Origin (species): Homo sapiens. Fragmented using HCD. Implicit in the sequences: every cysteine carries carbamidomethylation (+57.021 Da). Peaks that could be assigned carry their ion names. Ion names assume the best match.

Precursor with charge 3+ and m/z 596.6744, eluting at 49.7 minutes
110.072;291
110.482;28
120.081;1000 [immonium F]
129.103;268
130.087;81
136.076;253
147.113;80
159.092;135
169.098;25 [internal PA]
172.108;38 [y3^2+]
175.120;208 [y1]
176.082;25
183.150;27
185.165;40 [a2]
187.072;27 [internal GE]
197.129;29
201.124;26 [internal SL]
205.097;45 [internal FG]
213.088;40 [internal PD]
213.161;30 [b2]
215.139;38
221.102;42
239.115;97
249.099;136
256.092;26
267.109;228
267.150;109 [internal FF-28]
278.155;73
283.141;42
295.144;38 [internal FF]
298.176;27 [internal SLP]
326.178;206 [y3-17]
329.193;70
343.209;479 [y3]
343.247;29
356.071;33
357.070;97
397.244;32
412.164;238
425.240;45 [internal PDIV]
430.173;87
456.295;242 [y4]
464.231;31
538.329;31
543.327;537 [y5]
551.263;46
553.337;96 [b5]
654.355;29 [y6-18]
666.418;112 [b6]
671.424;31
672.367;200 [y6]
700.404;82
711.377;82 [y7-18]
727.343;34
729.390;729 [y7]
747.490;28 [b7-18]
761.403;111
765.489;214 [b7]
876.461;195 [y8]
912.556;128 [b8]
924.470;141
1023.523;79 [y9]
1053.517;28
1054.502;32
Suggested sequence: LVKPDIVFFGESLPAR
Conf.: secure
Calculated monoisotopic mass: 1786.9982 Da | Intensity explained: 62% | Source protein: NAD-dependent protein deacetylase sirtuin-2 (SIRT2, Q8IXJ6) | Position in protein: 227-242 | Measured neutral mass: 1787.001 Da | Order taken from the database: L1-V2, K3-D5, P14-A15